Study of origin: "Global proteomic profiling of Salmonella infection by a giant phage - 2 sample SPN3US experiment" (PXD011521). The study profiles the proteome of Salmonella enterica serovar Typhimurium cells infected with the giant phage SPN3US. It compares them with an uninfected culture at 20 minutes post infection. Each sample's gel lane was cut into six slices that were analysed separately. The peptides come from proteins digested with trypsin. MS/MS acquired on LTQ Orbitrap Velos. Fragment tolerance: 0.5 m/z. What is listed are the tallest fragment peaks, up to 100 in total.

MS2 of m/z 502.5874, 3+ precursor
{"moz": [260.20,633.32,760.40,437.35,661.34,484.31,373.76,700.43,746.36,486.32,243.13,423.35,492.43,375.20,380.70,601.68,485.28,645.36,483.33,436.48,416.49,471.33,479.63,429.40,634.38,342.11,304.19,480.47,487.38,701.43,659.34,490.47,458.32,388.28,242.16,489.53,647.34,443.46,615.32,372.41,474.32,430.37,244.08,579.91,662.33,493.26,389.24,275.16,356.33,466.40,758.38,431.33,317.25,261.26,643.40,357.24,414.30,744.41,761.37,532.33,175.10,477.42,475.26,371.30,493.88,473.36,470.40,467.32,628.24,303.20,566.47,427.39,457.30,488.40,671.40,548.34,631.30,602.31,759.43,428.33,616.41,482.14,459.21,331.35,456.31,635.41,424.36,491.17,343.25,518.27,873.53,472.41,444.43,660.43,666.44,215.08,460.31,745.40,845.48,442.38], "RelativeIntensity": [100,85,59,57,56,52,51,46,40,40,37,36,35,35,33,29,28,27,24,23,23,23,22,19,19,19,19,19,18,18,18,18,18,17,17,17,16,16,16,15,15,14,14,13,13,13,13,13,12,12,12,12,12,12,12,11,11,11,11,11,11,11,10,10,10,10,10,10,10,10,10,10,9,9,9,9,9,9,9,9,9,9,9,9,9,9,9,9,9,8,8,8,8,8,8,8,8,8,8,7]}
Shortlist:
1. M[Oxidation]SEIAIVLEEAER 99%
Mods: oxidation on M1 | Elemental formula: C63H108N16O24S | Theoretical neutral mass: 1504.7443 Da | Cleavages seen: 7 of 12 | Order not shown by the fragments: M1-A5
Ions assigned: 175.10 = y1; 304.19 = y2; 375.20 = y3; 633.32 = y5; 746.36 = y6; 373.76 = y6^2+; 845.48 = y7; 423.35 = y7^2+; 548.34 = b5; 661.34 = b6; 331.35 = b6^2+; 760.40 = b7; 380.70 = b7^2+; 873.53 = b8; 437.35 = b8^2+; 566.47 = b10^2+; 666.44 = b12^2+; 615.32 = y5-H2O; 634.38 = y5 iso1; 662.33 = b6 iso1; 761.37 = b7 iso1